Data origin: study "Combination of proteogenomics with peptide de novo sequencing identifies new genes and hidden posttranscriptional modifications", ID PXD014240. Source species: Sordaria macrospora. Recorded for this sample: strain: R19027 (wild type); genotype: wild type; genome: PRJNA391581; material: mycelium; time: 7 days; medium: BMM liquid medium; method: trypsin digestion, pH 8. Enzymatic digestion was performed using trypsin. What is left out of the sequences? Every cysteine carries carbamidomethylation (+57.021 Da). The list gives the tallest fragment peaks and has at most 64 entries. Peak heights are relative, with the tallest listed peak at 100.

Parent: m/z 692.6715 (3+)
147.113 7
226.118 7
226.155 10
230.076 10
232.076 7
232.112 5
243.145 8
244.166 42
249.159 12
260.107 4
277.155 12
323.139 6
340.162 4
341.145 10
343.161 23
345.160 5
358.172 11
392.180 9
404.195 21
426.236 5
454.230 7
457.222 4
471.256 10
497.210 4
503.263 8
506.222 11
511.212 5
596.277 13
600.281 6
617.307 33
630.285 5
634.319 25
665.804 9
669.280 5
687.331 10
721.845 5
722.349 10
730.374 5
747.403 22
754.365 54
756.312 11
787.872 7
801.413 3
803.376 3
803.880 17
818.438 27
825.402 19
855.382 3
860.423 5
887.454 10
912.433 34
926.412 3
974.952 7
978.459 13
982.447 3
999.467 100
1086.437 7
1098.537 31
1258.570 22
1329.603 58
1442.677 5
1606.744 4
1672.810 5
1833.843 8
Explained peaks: 999.467 -> y9; 1329.603 -> y12; 754.365 -> y6; 244.166 -> y2; 912.433 -> y8; 617.307 -> y5; 1098.537 -> y10; 818.438 -> b7; 634.319 -> b5; 343.161 -> int(NDI); 747.403 -> b6; 1258.570 -> y11; 404.195 -> y3; 825.402 -> y7; 249.159 -> int(IY-CO); 277.155 -> int(IY); 358.172 -> b3; 506.222 -> int(NDIY); 471.256 -> b4; 226.155 -> y2-H2O; 230.076 -> int(ND); 341.145 -> b3-NH3; 392.180 -> int(DIY); 243.145 -> b2; 1833.843 -> y16; 503.263 -> y4; 147.113 -> y1; 226.118 -> b2-NH3; 454.230 -> b4-NH3; 232.076 -> int(AC); 600.281 -> y5-NH3; 1442.677 -> y13; 721.845 -> y13 2+; 730.374 -> b6-NH3; 232.112 -> int(CV-CO); 1672.810 -> b15; 345.160 -> int(IAC); 340.162 -> b3-H2O; 260.107 -> int(CV); 801.413 -> b7-NH3; 803.376 -> y14 2+; 982.447 -> y9-NH3
Possible sequences:
#1 KNDIYIACVSSAHNVCPK, 0.99
Modified residues: only the fixed ones; Share of listed intensity explained: 81%; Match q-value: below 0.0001; Protein match: Rab GDP dissociation inhibitor (SMACR_01701, A0A8S9A132); Taxon: Sordaria macrospora